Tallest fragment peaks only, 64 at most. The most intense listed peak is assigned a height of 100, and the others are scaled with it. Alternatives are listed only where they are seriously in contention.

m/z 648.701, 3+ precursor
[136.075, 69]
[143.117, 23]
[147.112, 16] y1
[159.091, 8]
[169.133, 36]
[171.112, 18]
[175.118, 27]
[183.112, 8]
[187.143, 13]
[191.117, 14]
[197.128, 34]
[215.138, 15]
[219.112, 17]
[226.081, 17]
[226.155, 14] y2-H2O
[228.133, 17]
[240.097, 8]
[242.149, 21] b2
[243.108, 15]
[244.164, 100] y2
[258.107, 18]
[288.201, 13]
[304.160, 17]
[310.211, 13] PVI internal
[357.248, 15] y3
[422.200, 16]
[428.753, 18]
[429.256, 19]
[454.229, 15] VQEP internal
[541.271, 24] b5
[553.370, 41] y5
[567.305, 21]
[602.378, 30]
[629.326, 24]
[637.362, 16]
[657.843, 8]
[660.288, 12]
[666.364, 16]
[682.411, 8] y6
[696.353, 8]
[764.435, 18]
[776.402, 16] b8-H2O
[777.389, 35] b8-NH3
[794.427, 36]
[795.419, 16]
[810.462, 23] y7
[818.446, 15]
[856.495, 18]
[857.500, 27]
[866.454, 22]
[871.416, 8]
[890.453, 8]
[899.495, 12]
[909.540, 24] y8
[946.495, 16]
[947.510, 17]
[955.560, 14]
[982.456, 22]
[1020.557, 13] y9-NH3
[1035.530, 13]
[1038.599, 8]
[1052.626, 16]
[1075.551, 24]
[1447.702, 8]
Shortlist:
#1 IQNQGPVGLQVQEPVIPK | confident, 99%
Modifications: none; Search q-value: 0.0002; Source protein: Uncharacterized protein (MEDL_8037, A0A8S3Q7S3); Residues: 396-413; Protein's organism: Mytilus edulis; Precursor neutral mass: 1943.081 Da; Order not fixed by the main ion series: I1-Q2, N3-G5, P6-Q10, P14-V15

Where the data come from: Species: Mytilus edulis. Sample details: material: digestive gland mitochondria; extract: phosphoprotein enrichment; treatment: hypoxia-reoxygenation (10 min anoxia, 15 min reoxygenation). Proteins were proteolysed with trypsin. The instrument was Q Exactive.